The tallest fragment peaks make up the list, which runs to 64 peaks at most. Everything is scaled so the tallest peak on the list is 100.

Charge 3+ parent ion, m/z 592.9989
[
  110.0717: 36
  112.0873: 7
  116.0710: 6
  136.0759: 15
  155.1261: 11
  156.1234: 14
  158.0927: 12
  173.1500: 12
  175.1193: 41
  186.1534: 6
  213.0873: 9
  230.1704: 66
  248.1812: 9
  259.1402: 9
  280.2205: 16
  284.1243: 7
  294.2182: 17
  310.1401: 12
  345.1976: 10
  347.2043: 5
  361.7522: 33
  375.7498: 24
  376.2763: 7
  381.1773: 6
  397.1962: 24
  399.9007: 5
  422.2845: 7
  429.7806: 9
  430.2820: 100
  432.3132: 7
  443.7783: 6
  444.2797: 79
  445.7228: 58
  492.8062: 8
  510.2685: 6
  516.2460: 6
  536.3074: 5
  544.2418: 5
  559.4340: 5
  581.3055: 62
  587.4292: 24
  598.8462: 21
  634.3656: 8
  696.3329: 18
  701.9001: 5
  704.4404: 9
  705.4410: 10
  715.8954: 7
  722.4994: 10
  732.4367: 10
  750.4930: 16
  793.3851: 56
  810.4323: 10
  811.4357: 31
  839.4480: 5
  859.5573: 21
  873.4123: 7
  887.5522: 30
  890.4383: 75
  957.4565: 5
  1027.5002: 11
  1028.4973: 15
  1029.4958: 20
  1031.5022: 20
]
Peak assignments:
444.28,b3^2
890.44,y8
230.17,tag ion
581.31,y5
445.72,y8^2
793.39,y7
175.12,y1
110.07,imm H
887.55,b3
397.20,y7^2
587.43,b1
375.75,b2^2
598.85,b6^2
859.56,a3
696.33,y6
294.22,b1^2
750.49,b2
136.08,imm Y
310.14,PPD internal
158.09,y1-NH3
1027.50,y9
722.50,a2
213.09,PD internal
259.14,y2-NH3
492.81,b4^2
634.37,b7^2
112.09,imm R-NH3
873.41,y8-NH3
284.12,PDA internal
715.90,b8^2
381.18,PPDA internal
510.27,y4
347.20,y3
559.43,a1
544.24,PPDAY internal
Top candidate: (tmt)-K(tmt)YHPPDAYATR
Estimated probability: 0.99
PTMs: a TMT 6/10/11-plex tag on the N-terminus and a TMT 6/10/11-plex tag on K1
Formula: C76[13C]8H127N19[15N]2O21
Intensity explained: 67%
Cleavages seen: 9 of 10
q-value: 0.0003
Protein's organism: Oreochromis niloticus
Precursor neutral mass: 1775.975 Da

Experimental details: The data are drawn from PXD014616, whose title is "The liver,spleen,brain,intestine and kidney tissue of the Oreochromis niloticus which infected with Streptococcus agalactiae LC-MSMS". The sample was prepared from Oreochromis niloticus niloticus. Sample details: fraction: 5. The proteins underwent trypsin digestion. Peptides were fragmented with HCD and the spectra were recorded on Q Exactive.